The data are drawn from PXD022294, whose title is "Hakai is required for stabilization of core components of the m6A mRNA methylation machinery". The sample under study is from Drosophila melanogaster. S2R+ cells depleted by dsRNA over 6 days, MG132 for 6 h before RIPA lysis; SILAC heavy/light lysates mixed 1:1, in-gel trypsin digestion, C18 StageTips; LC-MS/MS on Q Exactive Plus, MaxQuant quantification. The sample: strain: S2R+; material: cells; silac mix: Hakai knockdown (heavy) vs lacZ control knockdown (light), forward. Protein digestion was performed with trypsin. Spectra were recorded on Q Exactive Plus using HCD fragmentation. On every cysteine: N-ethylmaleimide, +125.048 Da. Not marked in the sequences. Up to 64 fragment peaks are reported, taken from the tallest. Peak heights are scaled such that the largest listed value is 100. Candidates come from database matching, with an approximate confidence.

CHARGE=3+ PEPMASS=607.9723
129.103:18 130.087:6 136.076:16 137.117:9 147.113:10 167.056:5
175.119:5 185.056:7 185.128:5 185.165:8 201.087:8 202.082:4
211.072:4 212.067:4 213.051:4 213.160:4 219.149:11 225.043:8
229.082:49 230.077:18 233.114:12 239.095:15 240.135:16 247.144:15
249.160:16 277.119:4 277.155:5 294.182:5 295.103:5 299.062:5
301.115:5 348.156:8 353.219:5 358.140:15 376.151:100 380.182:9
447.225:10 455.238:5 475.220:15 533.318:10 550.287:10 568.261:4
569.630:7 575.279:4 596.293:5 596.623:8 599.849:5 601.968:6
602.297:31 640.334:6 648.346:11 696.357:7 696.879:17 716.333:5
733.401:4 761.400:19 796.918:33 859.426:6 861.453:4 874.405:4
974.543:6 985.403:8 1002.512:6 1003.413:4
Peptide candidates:
#1 DNAEIRVDNVKEYQ[Deamidated]K, probable
Mods: deamidation on Q14 | Precursor error: +2.5 ppm | Explained intensity: 31% | Backbone bonds with an ion: 9 of 14 | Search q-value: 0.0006 | Protein match: T-complex protein 1 subunit eta (CCT7, Q9VHL2) | Species: Drosophila melanogaster | Measured neutral mass: 1820.895 Da | Order taken from the database: R6-D8, N9-V10, E12-Q14
Ions assigned: 147.113 = y1 +K | 568.261 = y4 +EYQ[Deamidated] | 696.357 = y5 +K | 455.238 = y7^2 +NV | 640.334 = y10^2 +RVD | 696.879 = y11^2 +I | 761.400 = y12^2 +E | 796.918 = y13^2 +A | 569.630 = y14^3 +N | 230.077 = b2 +DN | 301.115 = b3 +A | 129.103 = y1-H2O | 130.087 = y1-NH3 | 212.067 = b2-H2O | 213.051 = b2-NH3 | 202.082 = a2 | 601.968 = precursor-H2O^3 | 602.297 = precursor-NH3^3 | 136.076 = imm(Y)